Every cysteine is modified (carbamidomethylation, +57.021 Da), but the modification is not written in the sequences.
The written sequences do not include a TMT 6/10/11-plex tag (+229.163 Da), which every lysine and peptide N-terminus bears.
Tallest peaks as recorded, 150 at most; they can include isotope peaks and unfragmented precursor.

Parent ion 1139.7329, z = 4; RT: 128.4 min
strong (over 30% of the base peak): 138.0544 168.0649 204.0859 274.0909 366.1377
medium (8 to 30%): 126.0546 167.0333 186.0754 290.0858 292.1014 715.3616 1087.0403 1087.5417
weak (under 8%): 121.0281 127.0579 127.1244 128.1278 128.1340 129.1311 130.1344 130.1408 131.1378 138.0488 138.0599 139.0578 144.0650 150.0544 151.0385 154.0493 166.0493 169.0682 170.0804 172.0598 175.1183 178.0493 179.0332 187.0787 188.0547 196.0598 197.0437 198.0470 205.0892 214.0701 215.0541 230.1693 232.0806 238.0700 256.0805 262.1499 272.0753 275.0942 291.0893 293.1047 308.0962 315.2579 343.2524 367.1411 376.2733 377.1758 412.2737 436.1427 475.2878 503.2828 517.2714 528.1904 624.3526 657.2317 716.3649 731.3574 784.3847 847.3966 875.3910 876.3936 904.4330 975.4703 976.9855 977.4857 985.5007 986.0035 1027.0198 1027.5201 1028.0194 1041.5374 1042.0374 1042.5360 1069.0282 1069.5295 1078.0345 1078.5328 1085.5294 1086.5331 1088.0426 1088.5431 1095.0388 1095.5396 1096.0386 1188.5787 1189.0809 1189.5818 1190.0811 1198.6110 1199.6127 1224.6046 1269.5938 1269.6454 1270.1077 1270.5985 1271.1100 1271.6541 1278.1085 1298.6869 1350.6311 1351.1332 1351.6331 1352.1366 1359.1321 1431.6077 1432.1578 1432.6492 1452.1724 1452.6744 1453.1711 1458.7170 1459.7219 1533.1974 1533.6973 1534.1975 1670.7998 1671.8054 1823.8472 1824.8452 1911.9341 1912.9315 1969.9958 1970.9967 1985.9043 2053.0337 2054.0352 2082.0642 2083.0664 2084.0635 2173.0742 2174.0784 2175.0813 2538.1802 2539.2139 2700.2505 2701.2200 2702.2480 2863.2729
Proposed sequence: LCPDCPLLAPLN[+2585.8996]DSR (0.90)
Elemental formula: C179[13C]4H300N29[15N]O98S2 | Monoisotopic mass: 4554.8960 Da | Precursor error: +1.4 ppm | Intensity explained: 78% | Bonds covered: 9 of 14 | Protein's organism: Bos taurus | Order not shown by the fragments: P3-D4, P6-L7, P10-D13
Labelled peaks: 127.1244 reporter, 128.1278 reporter, 128.1340 reporter, 129.1311 reporter, 130.1344 reporter, 130.1408 reporter, 131.1378 reporter, 138.0544 HexNAc fragment oxonium, 139.0578 HexNAc fragment oxonium iso1, 144.0650 HexNAc fragment oxonium, 168.0649 HexNAc-2H2O oxonium, 169.0682 HexNAc-2H2O oxonium iso1, 175.1183 y1, 186.0754 HexNAc-H2O oxonium, 187.0787 HexNAc-H2O oxonium iso1, 204.0859 HexNAc oxonium, 205.0892 HexNAc oxonium iso1, 230.1693 cleaved tag, 262.1499 y2, 274.0909 NeuAc-H2O oxonium, 275.0942 NeuAc-H2O oxonium iso1, 290.0858 NeuGc-H2O oxonium, 291.0893 NeuGc-H2O oxonium iso1, 292.1014 NeuAc oxonium, 293.1047 NeuAc oxonium iso1, 308.0962 NeuGc oxonium, 315.2579 a1, 343.2524 b1, 366.1377 HexHexNAc oxonium, 367.1411 HexHexNAc oxonium iso1, 475.2878 a2, 503.2828 b2, 528.1904 Hex2HexNAc oxonium, 657.2317 HexHexNAcNeuAc oxonium, 715.3616 b4, 716.3649 b4 iso1, 847.3966 a5, 875.3910 b5, 876.3936 b5 iso1, 985.5007 Y0^2, 986.0035 Y0^2 iso1, 1085.5294 b7, 1086.5331 b7 iso1, 1087.0403 Y1^2, 1087.5417 Y1^2 iso1, 1088.0426 Y1^2 iso2, 1088.5431 Y1^2 iso3, 1188.5787 Y2^2, 1189.0809 Y2^2 iso1, 1189.5818 Y2^2 iso2, 1190.0811 Y2^2 iso3, 1198.6110 b8, 1199.6127 b8 iso1, 1269.6454 b9, 1350.6311 Y4^2, 1351.1332 Y4^2 iso1, 1351.6331 Y4^2 iso2, 1352.1366 Y4^2 iso3, 1969.9958 Y0, 1970.9967 Y0 iso1, 2173.0742 Y1, 2174.0784 Y1 iso1, 2175.0813 Y1 iso2, 2700.2505 Y4

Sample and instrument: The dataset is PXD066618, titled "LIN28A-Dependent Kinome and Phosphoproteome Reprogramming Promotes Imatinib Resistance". This sample is of Homo sapiens origin. The sample: material: cells; medium: IMDM with GlutaMAX and 10% fetal bovine serum; extract: pSer/pThr phosphopeptides (Ti4+-IMAC). Digestion protease: trypsin. Setup: Q Exactive Plus, HCD.